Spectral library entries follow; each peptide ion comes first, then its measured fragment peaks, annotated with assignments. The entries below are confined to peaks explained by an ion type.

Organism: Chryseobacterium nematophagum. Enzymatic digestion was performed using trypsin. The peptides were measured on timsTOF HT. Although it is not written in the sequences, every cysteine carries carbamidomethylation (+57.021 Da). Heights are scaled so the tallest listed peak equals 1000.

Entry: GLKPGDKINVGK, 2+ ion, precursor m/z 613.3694
  303.202:16 "y3"
  398.203:46 "internal KPGD"
  417.245:30 "y4"
  511.288:39 "internal PGDKI"
  519.804:28 "y10-NH3 2+"
  530.331:42 "y5"
  568.308:23 "b6"
  604.369:12 "precursor-H2O 2+"
  625.332:61 "internal PGDKIN"
  658.421:39 "y6"
  679.380:13 "b7-NH3"
  696.403:40 "b7"
  773.458:16 "y7"
  809.490:17 "b8"
  812.451:16 "y8-H2O"
  830.472:80 "y8"
  906.502:10 "b9-NH3"
  909.502:78 "y9-H2O"
  923.525:27 "b9"
  927.528:1000 "y9"
  994.608:14 "a10"
  1022.603:34 "b10"
  1038.612:17 "y10-NH3"
  1055.625:194 "y10"
  1079.623:21 "b11"
  1225.729:803 "precursor"
Estimated confidence: 0.99

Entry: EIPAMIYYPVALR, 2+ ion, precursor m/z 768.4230
  243.132:14 "b2"
  300.137:134 "internal PAM"
  316.167:21 "internal AMI"
  322.177:46 "b3-H2O"
  383.232:19 "a4"
  393.217:28 "b4-H2O"
  411.224:32 "b4"
  413.221:83 "internal IPAM"
  458.313:14 "y4"
  514.267:16 "a5"
  524.259:43 "b5-H2O"
  538.337:23 "y5-NH3"
  542.270:58 "b5"
  555.363:353 "y5"
  576.284:111 "internal PAMIY"
  647.357:420 "y11 2+"
  655.342:20 "b6"
  718.425:413 "y6"
  739.348:74 "internal PAMIYY"
  800.402:18 "b7-H2O"
  881.487:901 "y7"
  994.573:368 "y8"
  1125.614:227 "y9"
  1196.652:116 "y10"
  1293.707:1000 "y11"
Estimated confidence: 0.99